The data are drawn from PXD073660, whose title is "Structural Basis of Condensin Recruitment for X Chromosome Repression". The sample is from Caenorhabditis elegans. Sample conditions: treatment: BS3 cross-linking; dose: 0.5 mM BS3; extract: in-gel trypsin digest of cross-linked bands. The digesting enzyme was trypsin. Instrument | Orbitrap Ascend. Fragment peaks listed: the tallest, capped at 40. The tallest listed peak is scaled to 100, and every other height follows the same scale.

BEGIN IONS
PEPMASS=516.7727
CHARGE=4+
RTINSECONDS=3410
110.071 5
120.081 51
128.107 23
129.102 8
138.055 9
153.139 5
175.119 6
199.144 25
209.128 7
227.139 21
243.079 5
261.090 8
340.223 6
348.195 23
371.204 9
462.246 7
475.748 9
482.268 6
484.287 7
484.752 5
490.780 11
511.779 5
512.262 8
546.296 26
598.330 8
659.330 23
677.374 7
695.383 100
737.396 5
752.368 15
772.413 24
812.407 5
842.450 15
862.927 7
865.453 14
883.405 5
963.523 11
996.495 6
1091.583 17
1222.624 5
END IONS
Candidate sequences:
* (ac)-LALTASHINQMFPNIHSK | 0.80
* something else | 0.20
Labelled peaks:
- imm(H), 110.071
- imm(F), 120.081
- a1, 128.107
- y1-H2O, 129.102
- a2, 199.144
- b2-H2O, 209.128
- b2, 227.139
- b3, 340.223
- y6++, 348.195
- y3, 371.204
- int(PNIH), 462.246
- b9++, 482.268
- y4, 484.287
- b10++, 546.296
- y5, 598.330
- y6-H2O, 677.374
- y6, 695.383
- y14++, 812.407
- y7, 842.450
- y15++, 862.927
- b9, 963.523
- b10, 1091.583
- b11, 1222.624